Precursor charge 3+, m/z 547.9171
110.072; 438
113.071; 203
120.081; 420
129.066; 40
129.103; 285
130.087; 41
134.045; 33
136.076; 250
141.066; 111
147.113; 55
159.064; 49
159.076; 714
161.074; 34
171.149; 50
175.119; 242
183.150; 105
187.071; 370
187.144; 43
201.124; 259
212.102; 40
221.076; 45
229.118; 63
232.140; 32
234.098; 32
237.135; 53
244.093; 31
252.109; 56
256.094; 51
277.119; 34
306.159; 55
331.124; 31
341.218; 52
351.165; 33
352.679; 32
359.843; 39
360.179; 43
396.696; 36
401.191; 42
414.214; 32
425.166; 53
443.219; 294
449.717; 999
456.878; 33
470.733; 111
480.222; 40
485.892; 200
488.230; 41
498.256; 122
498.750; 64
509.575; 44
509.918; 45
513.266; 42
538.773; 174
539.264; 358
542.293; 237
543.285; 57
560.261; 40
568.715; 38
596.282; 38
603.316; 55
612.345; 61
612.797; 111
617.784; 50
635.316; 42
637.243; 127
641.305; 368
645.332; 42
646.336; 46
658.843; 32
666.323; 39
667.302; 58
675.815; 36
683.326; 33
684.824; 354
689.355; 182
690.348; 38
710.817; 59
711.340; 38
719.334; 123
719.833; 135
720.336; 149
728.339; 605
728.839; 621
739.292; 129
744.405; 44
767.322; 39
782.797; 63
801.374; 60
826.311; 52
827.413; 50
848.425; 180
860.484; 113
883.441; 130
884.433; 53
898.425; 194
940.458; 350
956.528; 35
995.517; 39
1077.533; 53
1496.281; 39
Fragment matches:
* 110.072 = H immonium
* 120.081 = F immonium
* 159.076 = a2
* 175.119 = y1
* 187.071 = b2
* 237.135 = internal VH
* 252.109 = internal HGG
* 256.094 = b3-H2O
* 306.159 = y2
* 443.219 = y3
* 470.733 = y8 2+
* 485.892 = y13 3+
* 509.575 = y14 3+
* 539.264 = y9 2+
* 542.293 = y4
* 612.797 = y10 2+
* 641.305 = y11 2+
* 675.815 = y12-H2O 2+
* 684.824 = y12 2+
* 689.355 = y5
* 719.334 = y13-H2O 2+
* 719.833 = y13-NH3 2+
* 720.336 = y13-NH3 2+ 13C
* 728.339 = y13 2+
* 728.839 = y13 2+ 13C
* 883.441 = y7
* 940.458 = y8
Proposed peptide: DASSGFHGGHFVHMR
Estimated confidence: 0.99
Modifications: none
Mass error: +1.7 ppm
Explained intensity: 54%
Bonds covered: 13 of 14
Measured neutral mass: 1640.729 Da
Residues whose order the peaks leave open: G9-H10

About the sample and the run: This sample is of Homo sapiens origin. Fragmentation type: HCD.